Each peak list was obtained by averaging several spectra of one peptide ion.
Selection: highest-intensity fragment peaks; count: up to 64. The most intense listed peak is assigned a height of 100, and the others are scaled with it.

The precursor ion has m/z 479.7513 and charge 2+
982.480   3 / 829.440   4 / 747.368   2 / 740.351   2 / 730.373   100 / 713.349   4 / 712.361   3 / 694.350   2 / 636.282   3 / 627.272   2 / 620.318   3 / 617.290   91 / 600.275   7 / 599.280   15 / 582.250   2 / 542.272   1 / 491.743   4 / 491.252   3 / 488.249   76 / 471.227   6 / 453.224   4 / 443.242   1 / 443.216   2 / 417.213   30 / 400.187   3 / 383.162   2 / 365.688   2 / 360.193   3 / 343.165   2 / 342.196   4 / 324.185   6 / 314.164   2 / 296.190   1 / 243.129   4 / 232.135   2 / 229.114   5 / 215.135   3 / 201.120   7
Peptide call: EVLEAGQGR
Estimated probability: 99%
PTMs: none
Theoretical neutral mass: 957.4880 Da
Share of listed intensity explained: 86%
Cleavages seen: 7 of 8
Residues whose order the peaks leave open: G8-R9
Fragment annotation: 730.37 y7; 617.29 y6; 488.25 y5; 417.21 y4; 201.12 a2; 324.19 b3-H2O; 229.11 b2; 243.13 int LE; 453.22 b4-H2O; 342.20 b3; 713.35 y7-NH3; 829.44 y8; 400.19 y4-NH3; 712.36 y7-H2O; 215.14 int LE-CO; 360.19 y3; 365.69 y7 2+; 314.16 int LEA; 232.14 y2; 343.17 y3-NH3; 542.27 b5

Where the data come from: The biological material was derived from Zea mays. Fragmented using CID.